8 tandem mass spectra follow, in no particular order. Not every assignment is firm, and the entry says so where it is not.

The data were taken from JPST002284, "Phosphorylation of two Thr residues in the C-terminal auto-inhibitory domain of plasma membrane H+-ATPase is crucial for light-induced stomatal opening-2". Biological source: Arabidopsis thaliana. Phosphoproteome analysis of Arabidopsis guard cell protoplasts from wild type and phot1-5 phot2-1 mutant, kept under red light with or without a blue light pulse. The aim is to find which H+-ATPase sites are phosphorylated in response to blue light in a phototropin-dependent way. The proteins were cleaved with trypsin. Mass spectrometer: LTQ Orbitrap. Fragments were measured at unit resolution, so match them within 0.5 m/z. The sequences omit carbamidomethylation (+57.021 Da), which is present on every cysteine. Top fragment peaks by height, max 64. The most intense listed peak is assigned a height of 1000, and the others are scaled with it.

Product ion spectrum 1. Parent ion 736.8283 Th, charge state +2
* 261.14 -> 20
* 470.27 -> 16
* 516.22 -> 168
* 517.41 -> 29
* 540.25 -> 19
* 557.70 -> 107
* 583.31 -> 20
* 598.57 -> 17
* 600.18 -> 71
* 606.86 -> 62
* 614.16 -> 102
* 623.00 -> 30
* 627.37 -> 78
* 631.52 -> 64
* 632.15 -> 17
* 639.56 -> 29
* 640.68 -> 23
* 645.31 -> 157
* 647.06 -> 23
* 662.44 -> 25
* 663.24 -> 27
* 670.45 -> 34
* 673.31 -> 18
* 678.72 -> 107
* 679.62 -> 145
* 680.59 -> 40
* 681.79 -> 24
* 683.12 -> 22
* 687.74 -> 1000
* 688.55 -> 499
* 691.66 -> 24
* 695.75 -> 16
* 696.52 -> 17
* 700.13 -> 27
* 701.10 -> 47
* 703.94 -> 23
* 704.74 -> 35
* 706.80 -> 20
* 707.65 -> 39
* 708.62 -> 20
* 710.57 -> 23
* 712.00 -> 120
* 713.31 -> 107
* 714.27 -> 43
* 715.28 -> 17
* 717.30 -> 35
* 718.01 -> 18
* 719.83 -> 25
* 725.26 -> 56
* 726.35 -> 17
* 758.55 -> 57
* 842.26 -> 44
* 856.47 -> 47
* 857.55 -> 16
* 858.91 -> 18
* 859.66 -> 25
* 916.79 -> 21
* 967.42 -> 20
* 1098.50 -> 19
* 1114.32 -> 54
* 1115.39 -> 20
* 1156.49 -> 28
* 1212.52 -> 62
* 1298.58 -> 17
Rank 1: IFGGNQIEGST[+79.9663]NR [0.60]; IFGGNQIEGS[+79.9663]TNR [0.40]
What each peak is, assuming the first:
m/z 261.14: b2
m/z 470.27: y3
m/z 516.22: y5-H3PO4
m/z 517.41: y5-H3PO4 iso1
m/z 557.70: y11-H3PO4++ or y4
m/z 600.18: b6-NH3
m/z 606.86: y11++
m/z 614.16: y5
m/z 631.52: y12-H3PO4++
m/z 645.31: y6-H3PO4
m/z 687.74: parent-H3PO4++
m/z 713.31: b7-NH3
m/z 714.27: b7-NH3 iso1
m/z 725.26: y6-H2O
m/z 758.55: y7-H3PO4
m/z 856.47: y7
m/z 857.55: y7 iso1
m/z 859.66: b8
m/z 1212.52: y11
m/z 1298.58: b12

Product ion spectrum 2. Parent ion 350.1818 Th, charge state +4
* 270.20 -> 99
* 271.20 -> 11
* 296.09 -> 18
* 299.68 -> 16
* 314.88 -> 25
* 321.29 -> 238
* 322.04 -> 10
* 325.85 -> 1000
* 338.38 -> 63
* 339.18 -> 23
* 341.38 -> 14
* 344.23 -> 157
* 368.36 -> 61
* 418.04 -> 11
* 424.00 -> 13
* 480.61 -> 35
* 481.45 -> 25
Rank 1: RLS[+79.9663]PEHPPTRK [0.98]
Calculated monoisotopic mass: 1396.6976 Da | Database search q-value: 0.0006
What each peak is:
m/z 270.20: b2
m/z 321.29: y8+++
m/z 325.85: parent-H3PO4++++
m/z 368.36: y6++

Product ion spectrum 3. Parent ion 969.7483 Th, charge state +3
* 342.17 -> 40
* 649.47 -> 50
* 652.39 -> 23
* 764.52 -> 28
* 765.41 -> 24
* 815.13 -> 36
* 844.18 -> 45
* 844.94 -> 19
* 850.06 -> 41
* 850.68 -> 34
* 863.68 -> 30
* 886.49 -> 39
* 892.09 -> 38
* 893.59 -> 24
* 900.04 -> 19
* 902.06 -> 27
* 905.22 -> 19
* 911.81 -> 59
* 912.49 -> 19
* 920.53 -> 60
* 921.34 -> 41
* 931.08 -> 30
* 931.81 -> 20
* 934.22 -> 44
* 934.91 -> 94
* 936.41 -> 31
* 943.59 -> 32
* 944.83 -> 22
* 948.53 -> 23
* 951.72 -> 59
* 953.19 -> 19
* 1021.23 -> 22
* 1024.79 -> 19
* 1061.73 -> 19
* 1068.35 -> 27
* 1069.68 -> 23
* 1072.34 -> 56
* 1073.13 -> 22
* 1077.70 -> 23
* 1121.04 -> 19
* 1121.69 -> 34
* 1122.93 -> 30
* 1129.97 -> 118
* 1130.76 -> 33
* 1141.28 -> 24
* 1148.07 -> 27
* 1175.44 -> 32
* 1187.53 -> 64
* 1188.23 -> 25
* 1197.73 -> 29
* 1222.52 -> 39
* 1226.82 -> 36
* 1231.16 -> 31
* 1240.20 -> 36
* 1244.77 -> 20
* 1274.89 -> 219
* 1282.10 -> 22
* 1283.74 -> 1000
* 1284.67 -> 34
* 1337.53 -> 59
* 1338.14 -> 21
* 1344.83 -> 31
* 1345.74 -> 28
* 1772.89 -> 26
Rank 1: DLLPPLPTTAS[+79.9663]PKDDDEEETENGEQS [0.80]; DLLPPLPTTASPKDDDEEET[+79.9663]ENGEQS [0.05]
What each peak is, assuming the first:
m/z 342.17: b3
m/z 649.47: b6
m/z 893.59: y8
m/z 934.91: b17-H2O++ or b17-NH3++
m/z 943.59: b17++
m/z 948.53: b9
m/z 1129.97: y20++
m/z 1187.53: b21++
m/z 1274.89: y23-H2O++
m/z 1283.74: y23++ or b12
m/z 1337.53: b24++

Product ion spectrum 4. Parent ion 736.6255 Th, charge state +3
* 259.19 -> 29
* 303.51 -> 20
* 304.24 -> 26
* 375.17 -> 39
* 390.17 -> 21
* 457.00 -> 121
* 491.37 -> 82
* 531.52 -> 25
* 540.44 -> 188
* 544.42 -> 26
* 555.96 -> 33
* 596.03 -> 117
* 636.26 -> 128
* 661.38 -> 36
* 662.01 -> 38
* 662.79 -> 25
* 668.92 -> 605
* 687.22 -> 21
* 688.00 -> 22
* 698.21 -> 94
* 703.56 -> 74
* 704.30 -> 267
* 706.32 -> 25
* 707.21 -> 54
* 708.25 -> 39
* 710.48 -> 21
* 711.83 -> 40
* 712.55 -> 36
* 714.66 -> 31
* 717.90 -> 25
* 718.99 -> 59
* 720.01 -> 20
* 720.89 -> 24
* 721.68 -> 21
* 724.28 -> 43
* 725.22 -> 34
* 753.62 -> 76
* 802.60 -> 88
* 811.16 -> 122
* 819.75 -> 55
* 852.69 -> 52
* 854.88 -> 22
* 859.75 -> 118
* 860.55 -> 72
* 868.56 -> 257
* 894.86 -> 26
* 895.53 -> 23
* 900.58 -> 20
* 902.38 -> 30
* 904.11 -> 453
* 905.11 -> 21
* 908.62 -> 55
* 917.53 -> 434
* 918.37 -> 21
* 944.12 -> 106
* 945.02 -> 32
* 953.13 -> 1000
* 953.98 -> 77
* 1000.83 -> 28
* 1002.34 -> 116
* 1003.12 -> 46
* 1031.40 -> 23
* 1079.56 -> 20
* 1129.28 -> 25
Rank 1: GFVADDS[+79.9663]DIES[+79.9663]PRDTNGPR [0.98]
Calculated monoisotopic mass: 2206.8569 Da | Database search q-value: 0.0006
What each peak is:
m/z 304.24: b3
m/z 375.17: b4
m/z 457.00: y8++
m/z 491.37: y9-H3PO4++
m/z 540.44: y9++
m/z 544.42: y5
m/z 596.03: y10-H2O++
m/z 661.38: y11++
m/z 668.92: y17+++
m/z 704.30: parent-H3PO4+++
m/z 718.99: y12++
m/z 802.60: y13++
m/z 811.16: y14-H3PO4++
m/z 859.75: y14++
m/z 868.56: y15-H3PO4++
m/z 902.38: b9-H3PO4
m/z 904.11: y16-H3PO4++
m/z 917.53: y15++
m/z 944.12: y16-H2O++
m/z 953.13: y16++
m/z 1002.34: y17++
m/z 1031.40: b10-H3PO4
m/z 1079.56: y9
m/z 1129.28: b10

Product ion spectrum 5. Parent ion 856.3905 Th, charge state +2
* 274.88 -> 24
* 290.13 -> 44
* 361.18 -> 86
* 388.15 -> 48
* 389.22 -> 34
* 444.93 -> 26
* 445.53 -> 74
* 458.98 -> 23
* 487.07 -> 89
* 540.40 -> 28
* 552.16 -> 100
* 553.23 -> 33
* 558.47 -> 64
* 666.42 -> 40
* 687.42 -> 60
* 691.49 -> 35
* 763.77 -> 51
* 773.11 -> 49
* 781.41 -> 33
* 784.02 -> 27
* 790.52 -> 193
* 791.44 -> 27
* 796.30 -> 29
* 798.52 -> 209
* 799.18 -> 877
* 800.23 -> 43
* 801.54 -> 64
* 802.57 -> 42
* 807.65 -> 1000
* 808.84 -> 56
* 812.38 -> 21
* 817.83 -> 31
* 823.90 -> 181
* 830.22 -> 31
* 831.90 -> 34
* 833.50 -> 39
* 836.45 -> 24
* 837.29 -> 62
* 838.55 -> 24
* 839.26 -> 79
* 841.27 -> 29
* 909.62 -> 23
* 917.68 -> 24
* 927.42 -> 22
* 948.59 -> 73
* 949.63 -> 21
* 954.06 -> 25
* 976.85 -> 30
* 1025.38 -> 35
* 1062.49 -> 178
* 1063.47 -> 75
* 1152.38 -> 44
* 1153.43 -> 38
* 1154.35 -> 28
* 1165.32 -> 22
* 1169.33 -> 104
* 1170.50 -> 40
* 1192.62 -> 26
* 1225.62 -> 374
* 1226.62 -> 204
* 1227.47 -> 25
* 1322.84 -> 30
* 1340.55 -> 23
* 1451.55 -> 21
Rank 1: S[+79.9663]YGVYNFNELGLQK [0.99]
Calculated monoisotopic mass: 1710.7655 Da | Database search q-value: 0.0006
What each peak is:
m/z 290.13: b3-H3PO4
m/z 389.22: b4-H3PO4
m/z 487.07: b4
m/z 540.40: y5-H2O
m/z 552.16: b5-H3PO4
m/z 553.23: b5-H3PO4 iso1
m/z 558.47: y5
m/z 666.42: b6-H3PO4
m/z 687.42: y6
m/z 691.49: y12++
m/z 773.11: y13++
m/z 801.54: y7
m/z 802.57: y7 iso1
m/z 807.65: parent-H3PO4++
m/z 927.42: b8-H3PO4
m/z 948.59: y8
m/z 949.63: y8 iso1
m/z 1025.38: b8
m/z 1062.49: y9
m/z 1063.47: y9 iso1
m/z 1169.33: b10-H3PO4
m/z 1170.50: b10-H3PO4 iso1
m/z 1225.62: y10

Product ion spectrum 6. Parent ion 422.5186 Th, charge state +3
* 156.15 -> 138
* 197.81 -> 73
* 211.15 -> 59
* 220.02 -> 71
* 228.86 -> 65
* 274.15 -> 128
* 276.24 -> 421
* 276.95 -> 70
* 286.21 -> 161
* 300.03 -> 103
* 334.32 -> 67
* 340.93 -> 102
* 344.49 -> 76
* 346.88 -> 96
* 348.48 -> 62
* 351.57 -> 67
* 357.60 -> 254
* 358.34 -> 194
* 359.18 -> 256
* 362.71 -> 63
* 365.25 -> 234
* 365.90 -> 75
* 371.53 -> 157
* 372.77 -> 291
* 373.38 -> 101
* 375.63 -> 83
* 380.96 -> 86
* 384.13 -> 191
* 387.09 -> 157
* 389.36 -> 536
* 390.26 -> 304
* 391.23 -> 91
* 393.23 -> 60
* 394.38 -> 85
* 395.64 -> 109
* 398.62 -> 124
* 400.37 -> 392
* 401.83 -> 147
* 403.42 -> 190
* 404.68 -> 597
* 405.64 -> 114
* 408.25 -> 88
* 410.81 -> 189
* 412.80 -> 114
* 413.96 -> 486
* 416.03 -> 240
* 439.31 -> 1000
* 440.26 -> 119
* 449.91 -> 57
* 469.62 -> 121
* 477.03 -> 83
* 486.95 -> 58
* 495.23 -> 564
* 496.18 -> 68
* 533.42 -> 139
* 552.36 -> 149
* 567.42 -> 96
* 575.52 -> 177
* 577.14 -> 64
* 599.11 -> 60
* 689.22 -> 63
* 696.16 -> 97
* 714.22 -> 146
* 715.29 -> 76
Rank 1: S[+79.9663]KSSEDIYTR [0.45]; SKS[+79.9663]SEDIYTR [0.35]; SKSS[+79.9663]EDIYTR [0.15]
What each peak is, assuming the first:
m/z 276.24: y2
m/z 276.95: y4++
m/z 334.32: y5++
m/z 357.60: b6++
m/z 365.25: b7-H3PO4++ or b3-H2O
m/z 413.96: b7++
m/z 439.31: y3
m/z 440.26: y3 iso1
m/z 552.36: y4
m/z 599.11: b5
m/z 714.22: b6
m/z 715.29: b6 iso1

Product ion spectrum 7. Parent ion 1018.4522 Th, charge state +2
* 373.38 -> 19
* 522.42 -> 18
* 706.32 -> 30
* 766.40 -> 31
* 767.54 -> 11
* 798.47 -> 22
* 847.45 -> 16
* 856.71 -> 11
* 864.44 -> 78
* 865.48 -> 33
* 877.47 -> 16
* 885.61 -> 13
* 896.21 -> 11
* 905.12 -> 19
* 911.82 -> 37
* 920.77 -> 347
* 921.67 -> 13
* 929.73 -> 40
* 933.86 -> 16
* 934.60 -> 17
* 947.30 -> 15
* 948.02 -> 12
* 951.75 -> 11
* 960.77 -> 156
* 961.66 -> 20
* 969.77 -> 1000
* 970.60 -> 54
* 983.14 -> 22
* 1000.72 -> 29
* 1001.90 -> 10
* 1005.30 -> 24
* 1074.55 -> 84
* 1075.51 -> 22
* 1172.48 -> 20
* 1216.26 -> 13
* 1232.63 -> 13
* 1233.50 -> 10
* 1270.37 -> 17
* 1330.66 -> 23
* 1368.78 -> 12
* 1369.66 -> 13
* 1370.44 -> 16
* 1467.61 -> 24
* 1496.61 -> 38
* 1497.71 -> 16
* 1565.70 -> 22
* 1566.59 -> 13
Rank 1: VQDLIHGGGGAS[+79.9663]PVQS[+79.9663]PTR [0.98]
Calculated monoisotopic mass: 2034.8925 Da | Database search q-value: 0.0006
What each peak is:
m/z 706.32: b6
m/z 766.40: y7-H3PO4
m/z 798.47: y16-H3PO4++
m/z 864.44: y7
m/z 865.48: y7 iso1
m/z 877.47: b9
m/z 960.77: y18-NH3++
m/z 969.77: parent-H3PO4++
m/z 1005.30: b11
m/z 1074.55: b12-H3PO4
m/z 1075.51: b12-H3PO4 iso1
m/z 1172.48: b12
m/z 1232.63: y13-H3PO4
m/z 1233.50: y13-H3PO4 iso1
m/z 1330.66: y13
m/z 1369.66: y14-H3PO4
m/z 1467.61: y14
m/z 1496.61: b15
m/z 1497.71: b15 iso1
m/z 1565.70: b16-H3PO4
m/z 1566.59: b16-H3PO4 iso1

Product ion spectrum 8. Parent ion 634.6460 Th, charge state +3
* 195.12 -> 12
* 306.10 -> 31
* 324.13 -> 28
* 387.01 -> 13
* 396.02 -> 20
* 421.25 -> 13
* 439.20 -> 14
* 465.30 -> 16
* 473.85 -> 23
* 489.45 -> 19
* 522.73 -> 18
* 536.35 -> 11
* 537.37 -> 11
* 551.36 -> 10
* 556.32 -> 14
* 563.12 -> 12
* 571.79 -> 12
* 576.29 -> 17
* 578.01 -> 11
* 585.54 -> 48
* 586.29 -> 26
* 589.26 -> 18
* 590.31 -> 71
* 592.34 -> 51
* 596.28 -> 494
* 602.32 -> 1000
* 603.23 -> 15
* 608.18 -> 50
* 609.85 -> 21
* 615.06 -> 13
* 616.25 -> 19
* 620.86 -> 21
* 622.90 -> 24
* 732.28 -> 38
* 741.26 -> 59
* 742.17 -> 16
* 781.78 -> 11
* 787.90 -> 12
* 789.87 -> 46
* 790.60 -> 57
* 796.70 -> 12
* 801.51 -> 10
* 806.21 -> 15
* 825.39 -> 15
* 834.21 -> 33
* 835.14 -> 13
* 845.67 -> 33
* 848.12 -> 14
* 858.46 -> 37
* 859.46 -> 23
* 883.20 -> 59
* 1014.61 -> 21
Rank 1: HGEPLKKSS[+79.9663]GPQSGGVTR [0.65]; HGEPLKKS[+79.9663]SGPQSGGVTR [0.30]
What each peak is, assuming the first:
m/z 306.10: b3-H2O
m/z 324.13: b3
m/z 473.85: b9-H3PO4++
m/z 602.32: parent-H3PO4+++
m/z 620.86: y12++
m/z 789.87: y15++
m/z 790.60: b7
m/z 834.21: y17-H3PO4++
m/z 858.46: y9
m/z 883.20: y17++
m/z 1014.61: y11-H3PO4